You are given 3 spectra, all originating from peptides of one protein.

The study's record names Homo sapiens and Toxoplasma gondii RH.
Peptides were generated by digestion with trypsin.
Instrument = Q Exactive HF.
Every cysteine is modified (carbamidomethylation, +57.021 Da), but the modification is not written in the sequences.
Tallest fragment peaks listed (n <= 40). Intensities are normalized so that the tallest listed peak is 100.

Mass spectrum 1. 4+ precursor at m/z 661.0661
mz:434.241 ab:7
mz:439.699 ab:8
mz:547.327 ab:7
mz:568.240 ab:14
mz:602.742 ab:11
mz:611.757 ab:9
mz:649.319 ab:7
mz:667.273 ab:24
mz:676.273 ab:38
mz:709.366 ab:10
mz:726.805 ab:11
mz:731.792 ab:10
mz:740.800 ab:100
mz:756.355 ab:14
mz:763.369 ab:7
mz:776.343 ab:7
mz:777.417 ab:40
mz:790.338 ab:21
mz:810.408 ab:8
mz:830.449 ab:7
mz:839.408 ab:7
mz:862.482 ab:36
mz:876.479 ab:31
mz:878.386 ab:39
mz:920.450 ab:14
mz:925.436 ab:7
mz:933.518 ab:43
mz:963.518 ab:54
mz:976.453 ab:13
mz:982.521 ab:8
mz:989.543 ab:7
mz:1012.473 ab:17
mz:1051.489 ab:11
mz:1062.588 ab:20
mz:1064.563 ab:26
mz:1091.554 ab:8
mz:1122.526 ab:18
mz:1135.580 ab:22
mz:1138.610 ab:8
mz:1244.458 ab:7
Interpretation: HVQFHNDPCSEEVVSVTEITWK
How sure: 0.99
Marked peaks:
mz:434.241 ab:7 <y3>
mz:439.699 ab:8 <b7²⁺>
mz:547.327 ab:7 <y4>
mz:568.240 ab:14 <b9²⁺>
mz:602.742 ab:11 <b10-H2O²⁺>
mz:611.757 ab:9 <b10²⁺>
mz:649.319 ab:7 <b5>
mz:667.273 ab:24 <b11-H2O²⁺>
mz:676.273 ab:38 <b11²⁺>
mz:709.366 ab:10 <?>
mz:726.805 ab:11 <?>
mz:731.792 ab:10 <b12-H2O²⁺>
mz:740.800 ab:100 <b12²⁺>
mz:756.355 ab:14 <?>
mz:763.369 ab:7 <b6>
mz:776.343 ab:7 <?>
mz:777.417 ab:40 <y6>
mz:790.338 ab:21 <b13²⁺>
mz:810.408 ab:8 <?>
mz:830.449 ab:7 <?>
mz:839.408 ab:7 <?>
mz:862.482 ab:36 <?>
mz:876.479 ab:31 <y7>
mz:878.386 ab:39 <b7>
mz:920.450 ab:14 <?>
mz:925.436 ab:7 <?>
mz:933.518 ab:43 <?>
mz:963.518 ab:54 <y8>
mz:976.453 ab:13 <?>
mz:982.521 ab:8 <?>
mz:989.543 ab:7 <?>
mz:1012.473 ab:17 <?>
mz:1051.489 ab:11 <?>
mz:1062.588 ab:20 <y9>
mz:1064.563 ab:26 <?>
mz:1091.554 ab:8 <?>
mz:1122.526 ab:18 <?>
mz:1135.580 ab:22 <?>
mz:1138.610 ab:8 <?>
mz:1244.458 ab:7 <?>

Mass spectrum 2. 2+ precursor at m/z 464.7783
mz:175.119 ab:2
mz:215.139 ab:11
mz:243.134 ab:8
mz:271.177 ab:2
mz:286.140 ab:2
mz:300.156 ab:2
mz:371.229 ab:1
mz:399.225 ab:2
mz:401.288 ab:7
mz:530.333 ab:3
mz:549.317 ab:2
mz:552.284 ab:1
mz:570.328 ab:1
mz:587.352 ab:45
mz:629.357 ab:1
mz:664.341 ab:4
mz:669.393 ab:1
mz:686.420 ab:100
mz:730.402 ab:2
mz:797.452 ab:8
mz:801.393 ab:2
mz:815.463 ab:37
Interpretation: LEVGEIIR
How sure: 0.99
Marked peaks:
mz:175.119 ab:2 <y1>
mz:215.139 ab:11 <a2>
mz:243.134 ab:8 <b2>
mz:271.177 ab:2 <y2-NH3>
mz:286.140 ab:2 <internal-EVG>
mz:300.156 ab:2 <internal-GEI>
mz:371.229 ab:1 <a4>
mz:399.225 ab:2 <b4>
mz:401.288 ab:7 <y3>
mz:530.333 ab:3 <y4>
mz:549.317 ab:2 <?>
mz:552.284 ab:1 <?>
mz:570.328 ab:1 <y5-NH3>
mz:587.352 ab:45 <y5>
mz:629.357 ab:1 <?>
mz:664.341 ab:4 <?>
mz:669.393 ab:1 <y6-NH3>
mz:686.420 ab:100 <y6>
mz:730.402 ab:2 <?>
mz:797.452 ab:8 <y7-H2O>
mz:801.393 ab:2 <?>
mz:815.463 ab:37 <y7>

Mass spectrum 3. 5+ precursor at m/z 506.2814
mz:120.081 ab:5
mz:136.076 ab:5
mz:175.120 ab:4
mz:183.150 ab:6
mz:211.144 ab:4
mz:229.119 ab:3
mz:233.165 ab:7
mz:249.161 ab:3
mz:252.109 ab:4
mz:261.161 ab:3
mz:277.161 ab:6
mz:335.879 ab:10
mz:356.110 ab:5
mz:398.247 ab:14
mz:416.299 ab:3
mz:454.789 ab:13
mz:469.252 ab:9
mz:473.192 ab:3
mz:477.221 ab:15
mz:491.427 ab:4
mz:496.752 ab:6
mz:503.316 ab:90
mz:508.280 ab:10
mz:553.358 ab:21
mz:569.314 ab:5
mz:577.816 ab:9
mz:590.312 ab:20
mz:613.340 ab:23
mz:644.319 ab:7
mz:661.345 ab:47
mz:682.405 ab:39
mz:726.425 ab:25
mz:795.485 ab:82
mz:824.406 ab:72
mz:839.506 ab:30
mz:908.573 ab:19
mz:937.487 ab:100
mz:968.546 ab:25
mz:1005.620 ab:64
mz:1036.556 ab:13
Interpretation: NHPQLAYLVEEDIPILEHLKR
How sure: 0.99
Marked peaks:
mz:120.081 ab:5 <?>
mz:136.076 ab:5 <immonium Y>
mz:175.120 ab:4 <y1>
mz:183.150 ab:6 <internal-IP-CO>
mz:211.144 ab:4 <internal-IP>
mz:229.119 ab:3 <internal-VE>
mz:233.165 ab:7 <?>
mz:249.161 ab:3 <?>
mz:252.109 ab:4 <b2>
mz:261.161 ab:3 <?>
mz:277.161 ab:6 <?>
mz:335.879 ab:10 <y8³⁺>
mz:356.110 ab:5 <?>
mz:398.247 ab:14 <y6²⁺>
mz:416.299 ab:3 <y3>
mz:454.789 ab:13 <y7²⁺>
mz:469.252 ab:9 <b8²⁺>
mz:473.192 ab:3 <internal-VEED>
mz:477.221 ab:15 <b4>
mz:491.427 ab:4 <?>
mz:496.752 ab:6 <?>
mz:503.316 ab:90 <y8²⁺>
mz:508.280 ab:10 <?>
mz:553.358 ab:21 <y4>
mz:569.314 ab:5 <?>
mz:577.816 ab:9 <?>
mz:590.312 ab:20 <b5>
mz:613.340 ab:23 <?>
mz:644.319 ab:7 <b6-NH3>
mz:661.345 ab:47 <b6>
mz:682.405 ab:39 <y5>
mz:726.425 ab:25 <?>
mz:795.485 ab:82 <y6>
mz:824.406 ab:72 <b7>
mz:839.506 ab:30 <?>
mz:908.573 ab:19 <y7>
mz:937.487 ab:100 <b8>
mz:968.546 ab:25 <?>
mz:1005.620 ab:64 <y8>
mz:1036.556 ab:13 <b9>

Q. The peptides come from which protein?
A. Nucleosome assembly domain-containing protein (BN1205_082390, B9PTY1, Toxoplasma gondii).

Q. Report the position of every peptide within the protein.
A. NHPQLAYLVEEDIPILEHLKR (104-124), HVQFHNDPCSEEVVSVTEITWK (159-180), LEVGEIIR (221-228).

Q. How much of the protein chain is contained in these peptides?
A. Out of 281 residues, 51; that is 18%.